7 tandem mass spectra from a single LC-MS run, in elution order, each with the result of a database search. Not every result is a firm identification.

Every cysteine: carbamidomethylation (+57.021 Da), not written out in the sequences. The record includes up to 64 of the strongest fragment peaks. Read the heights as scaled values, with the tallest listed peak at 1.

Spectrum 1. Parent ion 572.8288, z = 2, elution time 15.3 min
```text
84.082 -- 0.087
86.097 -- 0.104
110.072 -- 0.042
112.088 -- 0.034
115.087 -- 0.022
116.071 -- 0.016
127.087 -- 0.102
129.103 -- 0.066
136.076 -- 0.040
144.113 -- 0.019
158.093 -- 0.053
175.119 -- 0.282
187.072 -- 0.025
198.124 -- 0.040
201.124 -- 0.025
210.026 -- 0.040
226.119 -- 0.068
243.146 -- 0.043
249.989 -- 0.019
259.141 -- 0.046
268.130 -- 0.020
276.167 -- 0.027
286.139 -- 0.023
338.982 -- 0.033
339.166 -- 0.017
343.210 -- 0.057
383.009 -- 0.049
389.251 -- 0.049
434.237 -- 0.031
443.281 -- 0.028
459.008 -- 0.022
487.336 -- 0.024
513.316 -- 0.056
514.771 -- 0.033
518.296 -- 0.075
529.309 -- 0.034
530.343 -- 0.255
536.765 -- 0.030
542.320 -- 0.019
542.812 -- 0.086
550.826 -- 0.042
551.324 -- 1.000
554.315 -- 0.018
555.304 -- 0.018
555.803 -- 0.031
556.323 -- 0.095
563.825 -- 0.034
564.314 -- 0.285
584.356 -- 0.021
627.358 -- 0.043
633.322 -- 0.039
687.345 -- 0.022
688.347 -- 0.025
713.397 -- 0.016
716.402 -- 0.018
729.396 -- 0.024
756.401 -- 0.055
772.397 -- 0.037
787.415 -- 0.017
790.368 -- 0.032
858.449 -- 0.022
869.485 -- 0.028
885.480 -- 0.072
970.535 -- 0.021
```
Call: AK[Carbamyl]LRDEITR
Match confidence: 70%
Close rivals: [Carbamyl]-AKLRDEITR (confidence 20%)
Too few site-determining ions to place the modification firmly.
Source protein: Outer membrane protein assembly factor BamA (NITINOP_3137, A0A0S4KXM9)
Peak assignments for the leading candidate:
```text
84.082 -- 0.087 "n/a"
86.097 -- 0.104 "L/I immonium"
110.072 -- 0.042 "n/a"
112.088 -- 0.034 "R-NH3 immonium"
115.087 -- 0.022 "n/a"
116.071 -- 0.016 "n/a"
127.087 -- 0.102 "n/a"
129.103 -- 0.066 "n/a"
136.076 -- 0.040 "n/a"
144.113 -- 0.019 "n/a"
158.093 -- 0.053 "y1-NH3"
175.119 -- 0.282 "y1"
187.072 -- 0.025 "n/a"
198.124 -- 0.040 "n/a"
201.124 -- 0.025 "n/a"
210.026 -- 0.040 "n/a"
226.119 -- 0.068 "b2-NH3"
243.146 -- 0.043 "b2"
249.989 -- 0.019 "n/a"
259.141 -- 0.046 "y2-NH3"
268.130 -- 0.020 "n/a"
276.167 -- 0.027 "y2"
286.139 -- 0.023 "n/a"
338.982 -- 0.033 "n/a"
339.166 -- 0.017 "n/a"
343.210 -- 0.057 "n/a"
383.009 -- 0.049 "n/a"
389.251 -- 0.049 "y3"
434.237 -- 0.031 "n/a"
443.281 -- 0.028 "n/a"
459.008 -- 0.022 "n/a"
487.336 -- 0.024 "n/a"
513.316 -- 0.056 "n/a"
514.771 -- 0.033 "n/a"
518.296 -- 0.075 "y4"
529.309 -- 0.034 "n/a"
530.343 -- 0.255 "n/a"
536.765 -- 0.030 "n/a"
542.320 -- 0.019 "n/a"
542.812 -- 0.086 "n/a"
550.826 -- 0.042 "n/a"
551.324 -- 1.000 "n/a"
554.315 -- 0.018 "n/a"
555.304 -- 0.018 "n/a"
555.803 -- 0.031 "n/a"
556.323 -- 0.095 "internal K[Carbamyl]LRD"
563.825 -- 0.034 "p-H2O++"
564.314 -- 0.285 "p-NH3++"
584.356 -- 0.021 "n/a"
627.358 -- 0.043 "b5"
633.322 -- 0.039 "y5"
687.345 -- 0.022 "n/a"
688.347 -- 0.025 "n/a"
713.397 -- 0.016 "n/a"
716.402 -- 0.018 "n/a"
729.396 -- 0.024 "n/a"
756.401 -- 0.055 "b6"
772.397 -- 0.037 "y6-NH3"
787.415 -- 0.017 "n/a"
790.368 -- 0.032 "n/a"
858.449 -- 0.022 "n/a"
869.485 -- 0.028 "b7"
885.480 -- 0.072 "y7-NH3"
970.535 -- 0.021 "b8"
```

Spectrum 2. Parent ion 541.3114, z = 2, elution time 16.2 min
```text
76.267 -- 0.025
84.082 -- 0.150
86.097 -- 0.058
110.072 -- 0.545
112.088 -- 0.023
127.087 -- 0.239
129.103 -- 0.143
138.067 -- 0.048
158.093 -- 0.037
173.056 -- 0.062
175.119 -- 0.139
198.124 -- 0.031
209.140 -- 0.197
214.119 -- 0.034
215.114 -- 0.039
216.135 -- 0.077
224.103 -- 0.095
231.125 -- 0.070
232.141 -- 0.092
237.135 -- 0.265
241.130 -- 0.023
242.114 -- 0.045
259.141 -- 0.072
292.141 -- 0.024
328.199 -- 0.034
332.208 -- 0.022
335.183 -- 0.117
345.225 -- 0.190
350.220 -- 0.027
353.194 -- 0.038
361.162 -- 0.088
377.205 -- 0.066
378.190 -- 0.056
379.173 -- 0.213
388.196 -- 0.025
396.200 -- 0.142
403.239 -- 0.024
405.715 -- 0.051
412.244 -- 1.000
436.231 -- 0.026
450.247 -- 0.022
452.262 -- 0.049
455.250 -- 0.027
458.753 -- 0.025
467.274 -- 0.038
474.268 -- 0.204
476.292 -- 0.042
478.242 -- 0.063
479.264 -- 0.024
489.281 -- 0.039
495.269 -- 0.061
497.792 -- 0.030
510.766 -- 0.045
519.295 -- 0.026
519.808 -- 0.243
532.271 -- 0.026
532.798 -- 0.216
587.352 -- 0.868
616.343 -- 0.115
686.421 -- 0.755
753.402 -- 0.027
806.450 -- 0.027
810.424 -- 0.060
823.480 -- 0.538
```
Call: SK[Carbamyl]HVIEIGR
Match confidence: 65%
Close rivals: [Carbamyl]-SKHVIEIGR (confidence 20%)
Too few site-determining ions to place the modification firmly.
Source protein: Bifunctional chorismate mutase/prephenate dehydratase (pheA, A0A0S4KV36)
Peak assignments for the leading candidate:
```text
76.267 -- 0.025 "n/a"
84.082 -- 0.150 "n/a"
86.097 -- 0.058 "L/I immonium"
110.072 -- 0.545 "H immonium"
112.088 -- 0.023 "R-NH3 immonium"
127.087 -- 0.239 "n/a"
129.103 -- 0.143 "n/a"
138.067 -- 0.048 "n/a"
158.093 -- 0.037 "y1-NH3"
173.056 -- 0.062 "n/a"
175.119 -- 0.139 "y1"
198.124 -- 0.031 "n/a"
209.140 -- 0.197 "internal HV-CO"
214.119 -- 0.034 "n/a"
215.114 -- 0.039 "y2-NH3"
216.135 -- 0.077 "n/a"
224.103 -- 0.095 "n/a"
231.125 -- 0.070 "n/a"
232.141 -- 0.092 "y2"
237.135 -- 0.265 "internal HV"
241.130 -- 0.023 "b2-H2O"
242.114 -- 0.045 "b2-NH3"
259.141 -- 0.072 "b2"
292.141 -- 0.024 "n/a"
328.199 -- 0.034 "y3-NH3"
332.208 -- 0.022 "n/a"
335.183 -- 0.117 "n/a"
345.225 -- 0.190 "y3"
350.220 -- 0.027 "internal HVI"
353.194 -- 0.038 "n/a"
361.162 -- 0.088 "n/a"
377.205 -- 0.066 "n/a"
378.190 -- 0.056 "b3-H2O"
379.173 -- 0.213 "b3-NH3"
388.196 -- 0.025 "n/a"
396.200 -- 0.142 "b3"
403.239 -- 0.024 "y7-H2O++"
405.715 -- 0.051 "n/a"
412.244 -- 1.000 "y7++"
436.231 -- 0.026 "n/a"
450.247 -- 0.022 "n/a"
452.262 -- 0.049 "n/a"
455.250 -- 0.027 "n/a"
458.753 -- 0.025 "n/a"
467.274 -- 0.038 "a4"
474.268 -- 0.204 "y4"
476.292 -- 0.042 "n/a"
478.242 -- 0.063 "b4-NH3"
479.264 -- 0.024 "internal HVIE"
489.281 -- 0.039 "y8-NH3++"
495.269 -- 0.061 "b4"
497.792 -- 0.030 "y8++"
510.766 -- 0.045 "n/a"
519.295 -- 0.026 "n/a"
519.808 -- 0.243 "n/a"
532.271 -- 0.026 "n/a"
532.798 -- 0.216 "p-NH3++"
587.352 -- 0.868 "y5"
616.343 -- 0.115 "n/a"
686.421 -- 0.755 "y6"
753.402 -- 0.027 "n/a"
806.450 -- 0.027 "y7-NH3"
810.424 -- 0.060 "n/a"
823.480 -- 0.538 "y7"
```

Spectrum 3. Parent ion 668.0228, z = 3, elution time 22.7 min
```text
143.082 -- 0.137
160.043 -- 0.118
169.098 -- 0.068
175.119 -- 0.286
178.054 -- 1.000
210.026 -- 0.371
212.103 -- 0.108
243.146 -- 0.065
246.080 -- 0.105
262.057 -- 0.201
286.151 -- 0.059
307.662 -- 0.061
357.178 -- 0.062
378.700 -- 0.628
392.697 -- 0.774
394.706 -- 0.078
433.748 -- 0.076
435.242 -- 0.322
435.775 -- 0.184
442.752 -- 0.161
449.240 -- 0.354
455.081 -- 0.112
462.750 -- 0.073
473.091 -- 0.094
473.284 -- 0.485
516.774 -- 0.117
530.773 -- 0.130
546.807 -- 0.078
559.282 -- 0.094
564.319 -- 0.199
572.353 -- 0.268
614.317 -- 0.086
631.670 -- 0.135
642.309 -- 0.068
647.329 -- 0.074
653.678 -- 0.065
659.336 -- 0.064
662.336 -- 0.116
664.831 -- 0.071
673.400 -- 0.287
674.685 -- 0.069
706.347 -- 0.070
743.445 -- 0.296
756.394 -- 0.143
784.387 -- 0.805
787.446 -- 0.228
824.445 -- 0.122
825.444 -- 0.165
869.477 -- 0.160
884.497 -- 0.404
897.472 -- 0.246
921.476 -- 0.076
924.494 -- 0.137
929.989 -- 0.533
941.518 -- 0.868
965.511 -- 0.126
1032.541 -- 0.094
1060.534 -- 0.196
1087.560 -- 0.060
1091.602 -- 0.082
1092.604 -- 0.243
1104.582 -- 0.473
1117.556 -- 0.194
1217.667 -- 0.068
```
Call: AAGGYRAHLYGPNTVGLQR picked at isotope +1
Match confidence: 99%
Close rivals: n/a
Monoisotopic mass: 2000.0340 Da
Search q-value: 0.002
Source protein: Acyl-[acyl-carrier-protein]--UDP-N-acetylglucosamine O-acyltransferase (lpxA, A0A0S4KXR1)
Order not fixed by the main ion series: G3-A7, G16-Q18
Peak assignments:
```text
143.082 -- 0.137 "b2"
160.043 -- 0.118 "n/a"
169.098 -- 0.068 "n/a"
175.119 -- 0.286 "y1"
178.054 -- 1.000 "n/a"
210.026 -- 0.371 "n/a"
212.103 -- 0.108 "internal PN"
243.146 -- 0.065 "n/a"
246.080 -- 0.105 "n/a"
262.057 -- 0.201 "n/a"
286.151 -- 0.059 "y2-NH3"
307.662 -- 0.061 "n/a"
357.178 -- 0.062 "n/a"
378.700 -- 0.628 "n/a"
392.697 -- 0.774 "b8++"
394.706 -- 0.078 "n/a"
433.748 -- 0.076 "y8-H2O++"
435.242 -- 0.322 "n/a"
435.775 -- 0.184 "n/a"
442.752 -- 0.161 "y8++"
449.240 -- 0.354 "b9++"
455.081 -- 0.112 "n/a"
462.750 -- 0.073 "y9-NH3++"
473.091 -- 0.094 "n/a"
473.284 -- 0.485 "y4"
516.774 -- 0.117 "n/a"
530.773 -- 0.130 "b10++"
546.807 -- 0.078 "n/a"
559.282 -- 0.094 "b11++"
564.319 -- 0.199 "n/a"
572.353 -- 0.268 "y5"
614.317 -- 0.086 "n/a"
631.670 -- 0.135 "n/a"
642.309 -- 0.068 "n/a"
647.329 -- 0.074 "b7"
653.678 -- 0.065 "n/a"
659.336 -- 0.064 "n/a"
662.336 -- 0.116 "n/a"
664.831 -- 0.071 "b13++"
673.400 -- 0.287 "y6"
674.685 -- 0.069 "n/a"
706.347 -- 0.070 "b14-H2O++"
743.445 -- 0.296 "n/a"
756.394 -- 0.143 "a8"
784.387 -- 0.805 "b8"
787.446 -- 0.228 "y7"
824.445 -- 0.122 "n/a"
825.444 -- 0.165 "n/a"
869.477 -- 0.160 "a9"
884.497 -- 0.404 "y8"
897.472 -- 0.246 "b9"
921.476 -- 0.076 "y17-NH3++"
924.494 -- 0.137 "y9-NH3"
929.989 -- 0.533 "y17++"
941.518 -- 0.868 "y9"
965.511 -- 0.126 "y18++"
1032.541 -- 0.094 "a10"
1060.534 -- 0.196 "b10"
1087.560 -- 0.060 "y10-NH3"
1091.602 -- 0.082 "n/a"
1092.604 -- 0.243 "n/a"
1104.582 -- 0.473 "y10"
1117.556 -- 0.194 "b11"
1217.667 -- 0.068 "y11"
```

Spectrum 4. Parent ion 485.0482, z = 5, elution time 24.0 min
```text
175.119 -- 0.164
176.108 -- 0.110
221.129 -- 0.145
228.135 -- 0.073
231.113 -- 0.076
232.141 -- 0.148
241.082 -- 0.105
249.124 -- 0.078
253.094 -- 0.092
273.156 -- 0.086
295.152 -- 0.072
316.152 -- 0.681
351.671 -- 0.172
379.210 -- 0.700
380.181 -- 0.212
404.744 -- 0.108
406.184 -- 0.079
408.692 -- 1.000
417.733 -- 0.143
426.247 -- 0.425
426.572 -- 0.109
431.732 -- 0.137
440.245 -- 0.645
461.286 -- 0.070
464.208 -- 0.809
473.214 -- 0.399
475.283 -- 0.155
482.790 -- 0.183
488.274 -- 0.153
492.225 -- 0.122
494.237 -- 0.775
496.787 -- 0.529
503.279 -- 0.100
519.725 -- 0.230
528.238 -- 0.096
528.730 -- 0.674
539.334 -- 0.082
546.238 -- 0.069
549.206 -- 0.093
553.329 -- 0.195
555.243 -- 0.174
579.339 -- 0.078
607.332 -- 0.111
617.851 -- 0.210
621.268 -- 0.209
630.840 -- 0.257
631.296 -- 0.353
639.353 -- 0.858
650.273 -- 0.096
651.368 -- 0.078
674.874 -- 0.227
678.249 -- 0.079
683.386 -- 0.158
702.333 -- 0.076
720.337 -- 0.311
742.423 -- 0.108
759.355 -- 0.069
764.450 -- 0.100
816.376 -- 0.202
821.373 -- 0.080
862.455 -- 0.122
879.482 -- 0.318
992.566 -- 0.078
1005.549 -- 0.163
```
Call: [Carbamyl]-TKAIREHLIGDAQEGGAHDFGR
Match confidence: 75%
Close rivals: TK[Carbamyl]AIREHLIGDAQEGGAHDFGR (confidence 10%)
Too few site-determining ions to place the modification firmly.
Source protein: Glucose-1-phosphate adenylyltransferase (glgC, A0A0S4KXV4)
Peak assignments for the leading candidate:
```text
175.119 -- 0.164 "y1"
176.108 -- 0.110 "n/a"
221.129 -- 0.145 "n/a"
228.135 -- 0.073 "n/a"
231.113 -- 0.076 "n/a"
232.141 -- 0.148 "y2"
241.082 -- 0.105 "n/a"
249.124 -- 0.078 "n/a"
253.094 -- 0.092 "internal HD"
273.156 -- 0.086 "b2"
295.152 -- 0.072 "n/a"
316.152 -- 0.681 "y5++"
351.671 -- 0.172 "y6++"
379.210 -- 0.700 "y3"
380.181 -- 0.212 "y7++"
404.744 -- 0.108 "n/a"
406.184 -- 0.079 "n/a"
408.692 -- 1.000 "y8++"
417.733 -- 0.143 "n/a"
426.247 -- 0.425 "n/a"
426.572 -- 0.109 "b11+++"
431.732 -- 0.137 "b7-NH3++"
440.245 -- 0.645 "b7++"
461.286 -- 0.070 "n/a"
464.208 -- 0.809 "y9-H2O++"
473.214 -- 0.399 "y9++"
475.283 -- 0.155 "n/a"
482.790 -- 0.183 "n/a"
488.274 -- 0.153 "b8-NH3++"
492.225 -- 0.122 "n/a"
494.237 -- 0.775 "y4"
496.787 -- 0.529 "b8++"
503.279 -- 0.100 "n/a"
519.725 -- 0.230 "n/a"
528.238 -- 0.096 "y10-H2O++"
528.730 -- 0.674 "y10-NH3++"
539.334 -- 0.082 "n/a"
546.238 -- 0.069 "n/a"
549.206 -- 0.093 "n/a"
553.329 -- 0.195 "b9++"
555.243 -- 0.174 "n/a"
579.339 -- 0.078 "n/a"
607.332 -- 0.111 "n/a"
617.851 -- 0.210 "n/a"
621.268 -- 0.209 "y12-H2O++"
630.840 -- 0.257 "b11-NH3++"
631.296 -- 0.353 "y5"
639.353 -- 0.858 "b11++"
650.273 -- 0.096 "y13-NH3++"
651.368 -- 0.078 "n/a"
674.874 -- 0.227 "b12++"
678.249 -- 0.079 "n/a"
683.386 -- 0.158 "n/a"
702.333 -- 0.076 "y6"
720.337 -- 0.311 "n/a"
742.423 -- 0.108 "b6"
759.355 -- 0.069 "y7"
764.450 -- 0.100 "n/a"
816.376 -- 0.202 "y8"
821.373 -- 0.080 "n/a"
862.455 -- 0.122 "b7-NH3"
879.482 -- 0.318 "b7"
992.566 -- 0.078 "b8"
1005.549 -- 0.163 "n/a"
```

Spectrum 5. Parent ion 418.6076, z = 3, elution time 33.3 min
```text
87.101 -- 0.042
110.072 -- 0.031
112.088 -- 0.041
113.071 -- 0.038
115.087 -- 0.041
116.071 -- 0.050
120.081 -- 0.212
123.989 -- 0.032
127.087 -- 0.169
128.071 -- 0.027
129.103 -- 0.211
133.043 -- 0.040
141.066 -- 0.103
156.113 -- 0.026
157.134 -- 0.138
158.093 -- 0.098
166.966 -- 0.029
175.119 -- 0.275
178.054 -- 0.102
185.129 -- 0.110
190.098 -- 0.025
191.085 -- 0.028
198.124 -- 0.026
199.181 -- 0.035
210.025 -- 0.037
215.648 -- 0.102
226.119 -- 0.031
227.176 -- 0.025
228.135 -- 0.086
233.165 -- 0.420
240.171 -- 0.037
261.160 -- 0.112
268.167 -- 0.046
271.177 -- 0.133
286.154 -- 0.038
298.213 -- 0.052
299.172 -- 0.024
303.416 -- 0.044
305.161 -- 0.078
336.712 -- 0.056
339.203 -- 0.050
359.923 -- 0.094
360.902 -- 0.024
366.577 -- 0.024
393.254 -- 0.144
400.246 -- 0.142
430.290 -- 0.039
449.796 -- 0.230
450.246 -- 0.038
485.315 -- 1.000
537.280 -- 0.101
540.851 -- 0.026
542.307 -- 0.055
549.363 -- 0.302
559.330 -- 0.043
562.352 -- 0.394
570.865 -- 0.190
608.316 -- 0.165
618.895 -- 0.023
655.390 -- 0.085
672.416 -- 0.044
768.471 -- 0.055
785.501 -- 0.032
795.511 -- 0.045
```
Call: IK[Carbamyl]ALLLEVRR
Match confidence: 60%
Close rivals: [Carbamyl]-IKALLLEVRR (confidence 30%)
Too few site-determining ions to place the modification firmly.
Source protein: Transcription termination/antitermination protein NusA (nusA, A0A0S4KVX4)
Peak assignments for the leading candidate:
```text
87.101 -- 0.042 "n/a"
110.072 -- 0.031 "n/a"
112.088 -- 0.041 "R-NH3 immonium"
113.071 -- 0.038 "n/a"
115.087 -- 0.041 "n/a"
116.071 -- 0.050 "n/a"
120.081 -- 0.212 "n/a"
123.989 -- 0.032 "n/a"
127.087 -- 0.169 "n/a"
128.071 -- 0.027 "n/a"
129.103 -- 0.211 "n/a"
133.043 -- 0.040 "n/a"
141.066 -- 0.103 "n/a"
156.113 -- 0.026 "n/a"
157.134 -- 0.138 "internal AL-CO"
158.093 -- 0.098 "y1-NH3"
166.966 -- 0.029 "n/a"
175.119 -- 0.275 "y1"
178.054 -- 0.102 "n/a"
185.129 -- 0.110 "internal AL"
190.098 -- 0.025 "n/a"
191.085 -- 0.028 "n/a"
198.124 -- 0.026 "n/a"
199.181 -- 0.035 "internal LL-CO"
210.025 -- 0.037 "n/a"
215.648 -- 0.102 "y3++"
226.119 -- 0.031 "n/a"
227.176 -- 0.025 "internal LL"
228.135 -- 0.086 "n/a"
233.165 -- 0.420 "n/a"
240.171 -- 0.037 "n/a"
261.160 -- 0.112 "n/a"
268.167 -- 0.046 "b2-NH3"
271.177 -- 0.133 "n/a"
286.154 -- 0.038 "n/a"
298.213 -- 0.052 "internal ALL"
299.172 -- 0.024 "n/a"
303.416 -- 0.044 "n/a"
305.161 -- 0.078 "n/a"
336.712 -- 0.056 "y5++"
339.203 -- 0.050 "b3-NH3"
359.923 -- 0.094 "n/a"
360.902 -- 0.024 "n/a"
366.577 -- 0.024 "n/a"
393.254 -- 0.144 "y6++"
400.246 -- 0.142 "n/a"
430.290 -- 0.039 "y3"
449.796 -- 0.230 "y7++"
450.246 -- 0.038 "n/a"
485.315 -- 1.000 "y8++"
537.280 -- 0.101 "n/a"
540.851 -- 0.026 "n/a"
542.307 -- 0.055 "y4-NH3"
549.363 -- 0.302 "n/a"
559.330 -- 0.043 "y4"
562.352 -- 0.394 "y9-NH3++"
570.865 -- 0.190 "y9++"
608.316 -- 0.165 "n/a"
618.895 -- 0.023 "n/a"
655.390 -- 0.085 "y5-NH3"
672.416 -- 0.044 "y5"
768.471 -- 0.055 "y6-NH3"
785.501 -- 0.032 "y6"
795.511 -- 0.045 "n/a"
```

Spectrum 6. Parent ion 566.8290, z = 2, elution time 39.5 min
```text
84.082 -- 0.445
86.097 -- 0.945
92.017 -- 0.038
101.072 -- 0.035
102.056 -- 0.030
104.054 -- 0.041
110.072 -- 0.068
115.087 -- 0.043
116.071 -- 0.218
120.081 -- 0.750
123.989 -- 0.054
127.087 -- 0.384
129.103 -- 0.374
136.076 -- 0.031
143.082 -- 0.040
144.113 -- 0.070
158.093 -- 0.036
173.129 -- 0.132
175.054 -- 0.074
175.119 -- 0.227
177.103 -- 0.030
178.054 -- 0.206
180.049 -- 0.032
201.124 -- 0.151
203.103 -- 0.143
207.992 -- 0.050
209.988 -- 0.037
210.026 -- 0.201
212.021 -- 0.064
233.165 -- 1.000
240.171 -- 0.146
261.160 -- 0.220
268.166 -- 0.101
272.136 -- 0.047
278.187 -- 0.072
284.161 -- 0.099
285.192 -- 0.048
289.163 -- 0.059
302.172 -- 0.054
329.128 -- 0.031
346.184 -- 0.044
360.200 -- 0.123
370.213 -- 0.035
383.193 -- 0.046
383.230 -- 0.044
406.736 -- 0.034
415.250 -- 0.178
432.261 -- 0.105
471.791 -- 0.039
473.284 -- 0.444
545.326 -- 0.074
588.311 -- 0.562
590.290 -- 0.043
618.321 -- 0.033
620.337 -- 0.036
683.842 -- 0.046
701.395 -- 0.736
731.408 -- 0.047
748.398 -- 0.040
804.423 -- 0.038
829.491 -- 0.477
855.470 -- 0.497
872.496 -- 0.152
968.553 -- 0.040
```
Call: FIK[Carbamyl]LDLANR
Match confidence: 85%
Close rivals: n/a
Monoisotopic mass: 1131.6400 Da
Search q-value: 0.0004
Source protein: Uncharacterized 37.6 kDa protein in cld 5'region (NITINOP_1650, A0A0S4KQA8)
Order not fixed by the main ion series: F1-I2
Peak assignments:
```text
84.082 -- 0.445 "n/a"
86.097 -- 0.945 "L/I immonium"
92.017 -- 0.038 "n/a"
101.072 -- 0.035 "n/a"
102.056 -- 0.030 "n/a"
104.054 -- 0.041 "n/a"
110.072 -- 0.068 "n/a"
115.087 -- 0.043 "n/a"
116.071 -- 0.218 "n/a"
120.081 -- 0.750 "F immonium"
123.989 -- 0.054 "n/a"
127.087 -- 0.384 "n/a"
129.103 -- 0.374 "n/a"
136.076 -- 0.031 "n/a"
143.082 -- 0.040 "n/a"
144.113 -- 0.070 "n/a"
158.093 -- 0.036 "y1-NH3"
173.129 -- 0.132 "n/a"
175.054 -- 0.074 "n/a"
175.119 -- 0.227 "y1"
177.103 -- 0.030 "n/a"
178.054 -- 0.206 "n/a"
180.049 -- 0.032 "n/a"
201.124 -- 0.151 "n/a"
203.103 -- 0.143 "n/a"
207.992 -- 0.050 "n/a"
209.988 -- 0.037 "n/a"
210.026 -- 0.201 "n/a"
212.021 -- 0.064 "n/a"
233.165 -- 1.000 "a2"
240.171 -- 0.146 "n/a"
261.160 -- 0.220 "b2"
268.166 -- 0.101 "n/a"
272.136 -- 0.047 "y2-NH3"
278.187 -- 0.072 "n/a"
284.161 -- 0.099 "n/a"
285.192 -- 0.048 "internal IK[Carbamyl]"
289.163 -- 0.059 "y2"
302.172 -- 0.054 "n/a"
329.128 -- 0.031 "n/a"
346.184 -- 0.044 "n/a"
360.200 -- 0.123 "y3"
370.213 -- 0.035 "n/a"
383.193 -- 0.046 "n/a"
383.230 -- 0.044 "n/a"
406.736 -- 0.034 "n/a"
415.250 -- 0.178 "n/a"
432.261 -- 0.105 "b3"
471.791 -- 0.039 "n/a"
473.284 -- 0.444 "y4"
545.326 -- 0.074 "n/a"
588.311 -- 0.562 "y5"
590.290 -- 0.043 "n/a"
618.321 -- 0.033 "n/a"
620.337 -- 0.036 "n/a"
683.842 -- 0.046 "n/a"
701.395 -- 0.736 "y6"
731.408 -- 0.047 "n/a"
748.398 -- 0.040 "n/a"
804.423 -- 0.038 "n/a"
829.491 -- 0.477 "n/a"
855.470 -- 0.497 "y7-NH3"
872.496 -- 0.152 "y7"
968.553 -- 0.040 "y8-NH3"
```

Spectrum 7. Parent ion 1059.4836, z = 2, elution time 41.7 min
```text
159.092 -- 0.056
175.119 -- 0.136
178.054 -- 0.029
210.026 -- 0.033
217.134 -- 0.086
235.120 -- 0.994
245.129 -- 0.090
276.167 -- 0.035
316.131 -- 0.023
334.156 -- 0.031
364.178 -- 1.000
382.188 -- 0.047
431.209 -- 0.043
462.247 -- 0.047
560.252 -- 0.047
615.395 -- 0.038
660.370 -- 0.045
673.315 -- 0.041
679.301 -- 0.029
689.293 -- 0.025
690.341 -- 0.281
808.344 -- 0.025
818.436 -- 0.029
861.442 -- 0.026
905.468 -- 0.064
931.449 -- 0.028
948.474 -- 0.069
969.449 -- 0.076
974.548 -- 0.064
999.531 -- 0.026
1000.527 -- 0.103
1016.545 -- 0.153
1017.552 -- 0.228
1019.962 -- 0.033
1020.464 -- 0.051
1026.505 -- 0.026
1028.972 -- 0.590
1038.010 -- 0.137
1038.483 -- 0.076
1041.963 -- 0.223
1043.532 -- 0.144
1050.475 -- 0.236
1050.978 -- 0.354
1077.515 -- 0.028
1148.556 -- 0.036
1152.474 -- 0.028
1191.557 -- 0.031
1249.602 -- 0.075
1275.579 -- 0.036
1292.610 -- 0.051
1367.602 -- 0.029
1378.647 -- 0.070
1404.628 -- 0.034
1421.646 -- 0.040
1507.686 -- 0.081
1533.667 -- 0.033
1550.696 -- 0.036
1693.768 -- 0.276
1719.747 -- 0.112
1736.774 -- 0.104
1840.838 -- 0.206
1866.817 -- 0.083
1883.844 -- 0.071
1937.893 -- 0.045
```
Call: HPFWEETNESK[Carbamyl]PMWTR
Match confidence: 80%
Close rivals: n/a
Peak assignments:
```text
159.092 -- 0.056 "W immonium"
175.119 -- 0.136 "y1"
178.054 -- 0.029 "n/a"
210.026 -- 0.033 "n/a"
217.134 -- 0.086 "internal PF-CO"
235.120 -- 0.994 "b2"
245.129 -- 0.090 "internal PF"
276.167 -- 0.035 "y2"
316.131 -- 0.023 "internal WE"
334.156 -- 0.031 "internal FW"
364.178 -- 1.000 "b3-H2O"
382.188 -- 0.047 "b3"
431.209 -- 0.043 "internal PFW"
462.247 -- 0.047 "y3"
560.252 -- 0.047 "internal PFWE"
615.395 -- 0.038 "n/a"
660.370 -- 0.045 "n/a"
673.315 -- 0.041 "y5-NH3"
679.301 -- 0.029 "b5-H2O"
689.293 -- 0.025 "internal PFWEE"
690.341 -- 0.281 "y5"
808.344 -- 0.025 "b6-H2O"
818.436 -- 0.029 "n/a"
861.442 -- 0.026 "y6"
905.468 -- 0.064 "n/a"
931.449 -- 0.028 "y7-NH3"
948.474 -- 0.069 "y7"
969.449 -- 0.076 "n/a"
974.548 -- 0.064 "n/a"
999.531 -- 0.026 "n/a"
1000.527 -- 0.103 "n/a"
1016.545 -- 0.153 "n/a"
1017.552 -- 0.228 "n/a"
1019.962 -- 0.033 "n/a"
1020.464 -- 0.051 "n/a"
1026.505 -- 0.026 "n/a"
1028.972 -- 0.590 "n/a"
1038.010 -- 0.137 "n/a"
1038.483 -- 0.076 "n/a"
1041.963 -- 0.223 "n/a"
1043.532 -- 0.144 "n/a"
1050.475 -- 0.236 "p-H2O++"
1050.978 -- 0.354 "p-H2O++ isotope"
1077.515 -- 0.028 "y8"
1148.556 -- 0.036 "n/a"
1152.474 -- 0.028 "b9-H2O"
1191.557 -- 0.031 "y9"
1249.602 -- 0.075 "n/a"
1275.579 -- 0.036 "y10-NH3"
1292.610 -- 0.051 "y10"
1367.602 -- 0.029 "n/a"
1378.647 -- 0.070 "n/a"
1404.628 -- 0.034 "y11-NH3"
1421.646 -- 0.040 "y11"
1507.686 -- 0.081 "n/a"
1533.667 -- 0.033 "y12-NH3"
1550.696 -- 0.036 "y12"
1693.768 -- 0.276 "n/a"
1719.747 -- 0.112 "y13-NH3"
1736.774 -- 0.104 "y13"
1840.838 -- 0.206 "n/a"
1866.817 -- 0.083 "y14-NH3"
1883.844 -- 0.071 "y14"
1937.893 -- 0.045 "n/a"
```

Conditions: Derived from Candidatus Nitrospira inopinata. Proteomics of the comammox bacterium Nitrospira inopinata grown on guanidine or ammonium as sole substrate. The design compares protein expression between the two substrate treatments, with replicate cultures. The sample was digested using trypsin. Fragment spectra were generated by HCD and measured on Q Exactive HF.